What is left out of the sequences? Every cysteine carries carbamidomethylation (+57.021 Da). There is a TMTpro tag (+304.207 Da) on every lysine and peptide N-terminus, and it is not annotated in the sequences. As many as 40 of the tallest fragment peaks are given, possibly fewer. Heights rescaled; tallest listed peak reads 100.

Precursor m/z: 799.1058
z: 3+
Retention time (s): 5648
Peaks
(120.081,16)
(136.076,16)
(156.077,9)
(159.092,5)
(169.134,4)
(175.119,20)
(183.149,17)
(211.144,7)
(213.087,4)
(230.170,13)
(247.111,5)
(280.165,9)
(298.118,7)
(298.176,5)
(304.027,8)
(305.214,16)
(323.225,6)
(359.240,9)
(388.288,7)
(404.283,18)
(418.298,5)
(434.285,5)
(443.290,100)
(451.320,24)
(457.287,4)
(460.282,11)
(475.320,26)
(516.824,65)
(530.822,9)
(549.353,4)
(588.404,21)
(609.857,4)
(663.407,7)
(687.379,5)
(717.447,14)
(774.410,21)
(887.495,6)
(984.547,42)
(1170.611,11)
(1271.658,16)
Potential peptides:
#1 VALEM(+15.99)LFTGEPISAQEALR [very likely]
Mods: oxidation on M5
Molecular formula: C100[13C]7H176N24[15N]2O33S
Theoretical neutral mass: 2394.2789 Da
Mass error: +6.9 ppm
Bond coverage: 12 of 18
Order taken from the database: M5-F7, G9-E10, A14-E16, A17-L18
Fragment ions:
* 984.547 = y9
* 475.320 = b2
* 588.404 = b3
* 774.410 = y7
* 175.119 = y1
* 404.283 = b1
* 305.214 = intact tag
* 1271.658 = y12
* 120.081 = imm. F
* 717.447 = b4
* 1170.611 = y11
* 280.165 = int(PIS-18)
* 359.240 = y3
* 887.495 = y8
* 298.176 = int(PIS)
* 687.379 = y6

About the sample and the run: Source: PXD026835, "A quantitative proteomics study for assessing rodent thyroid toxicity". Biological source: Rattus norvegicus. Experimental condition: strain: Wistar (RjHan:WI), male; material: liver; fraction: 2. Protease: trypsin. How were the spectra acquired? On Q Exactive HF, using HCD.